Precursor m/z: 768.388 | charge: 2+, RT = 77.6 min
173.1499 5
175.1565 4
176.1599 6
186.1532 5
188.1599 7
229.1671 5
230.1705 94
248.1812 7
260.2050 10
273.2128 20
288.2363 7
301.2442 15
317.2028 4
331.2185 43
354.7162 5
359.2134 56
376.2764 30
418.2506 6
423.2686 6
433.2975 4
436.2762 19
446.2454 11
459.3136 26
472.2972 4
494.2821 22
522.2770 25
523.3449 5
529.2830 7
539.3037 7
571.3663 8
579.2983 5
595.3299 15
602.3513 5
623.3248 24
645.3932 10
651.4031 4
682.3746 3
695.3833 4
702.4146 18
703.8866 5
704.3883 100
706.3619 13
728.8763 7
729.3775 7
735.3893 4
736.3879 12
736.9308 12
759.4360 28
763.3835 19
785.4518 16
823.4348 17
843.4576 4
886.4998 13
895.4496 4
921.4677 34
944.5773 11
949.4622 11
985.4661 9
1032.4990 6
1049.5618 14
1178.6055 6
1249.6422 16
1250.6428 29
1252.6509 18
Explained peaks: 230.17 -> whole tag, 331.22 -> a1+, 359.21 -> b1+, 376.28 -> y1+, 459.31 -> y2-CH4SO+, 494.28 -> a2+, 522.28 -> b2+, 595.33 -> a3+, 623.32 -> b3+, 645.39 -> y3-CH4SO+, 702.41 -> y4-CH4SO+, 706.36 -> b4-CH4SO+, 736.39 -> parent-CH4SO++, 763.38 -> b5-CH4SO+, 949.46 -> b6-CH4SO+
Proposed peptides:
1) (tmt)-EYTM(ox)GWM(ox)K(tmt) | confident
Mods: a TMT 6/10/11-plex tag on the N-terminus, oxidation on M4, oxidation on M7 and a TMT 6/10/11-plex tag on K8; Calculated mass: 1534.7566 Da; Measured neutral mass: 1534.761 Da; Order not fixed by the main ion series: M4-M7

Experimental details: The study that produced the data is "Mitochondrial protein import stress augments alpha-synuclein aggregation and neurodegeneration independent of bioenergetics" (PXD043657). The sample originates from Mus musculus. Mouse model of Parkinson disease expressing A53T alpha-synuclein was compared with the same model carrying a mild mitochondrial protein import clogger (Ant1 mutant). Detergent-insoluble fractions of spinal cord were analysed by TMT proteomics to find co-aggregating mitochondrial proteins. The protein sample was treated with trypsin for digestion. For these measurements the instrument was Orbitrap Fusion Lumos.